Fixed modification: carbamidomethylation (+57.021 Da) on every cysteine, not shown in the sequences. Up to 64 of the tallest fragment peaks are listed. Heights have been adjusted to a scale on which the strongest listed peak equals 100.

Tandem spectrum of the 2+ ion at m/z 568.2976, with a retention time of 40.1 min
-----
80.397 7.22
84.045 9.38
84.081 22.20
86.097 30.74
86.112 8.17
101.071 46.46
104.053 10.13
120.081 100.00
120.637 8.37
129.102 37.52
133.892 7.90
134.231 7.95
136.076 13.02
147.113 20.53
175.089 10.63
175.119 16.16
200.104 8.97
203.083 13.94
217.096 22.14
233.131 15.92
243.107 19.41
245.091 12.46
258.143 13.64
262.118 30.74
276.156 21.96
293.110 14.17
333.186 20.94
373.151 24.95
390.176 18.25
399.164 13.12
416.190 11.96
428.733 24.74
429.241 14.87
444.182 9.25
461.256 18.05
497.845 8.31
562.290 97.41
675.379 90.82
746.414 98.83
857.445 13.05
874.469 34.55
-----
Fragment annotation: 175.119 y1, 333.186 y3, 461.256 y4, 562.290 y5, 675.379 y6, 746.414 y7, 874.469 y8, 262.118 b2, 390.176 b3, 857.445 y8-NH3, 428.733 y8-H2O^2, 245.091 b2-NH3, 373.151 b3-NH3, 444.182 b4-NH3, 200.104 int. QA, 243.107 int. NQ, 84.045 imm. Q-NH3, 86.097 imm. L/I, 101.071 imm. Q, 120.081 imm. F
Top candidate: FNQALTQTGR
Match confidence: 99%
Runners-up: -
Chemical formula: C48H78N16O16 | Calculated monoisotopic mass: 1134.5782 Da | Precursor mass error: +2.2 ppm | Matched intensity: 70% | Bonds covered: 7 of 9 | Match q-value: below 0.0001 | Stretches of unproven order: F1-N2, T8-G9

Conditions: Species: Bacillus atrophaeus ATCC 9372. Recorded for this sample: strain: ATCC 9372; material: spores; extract: SDS-PAGE single band, trypsin digest. The digestion used trypsin. The mass spectrometer used for acquisition was Q Exactive HF.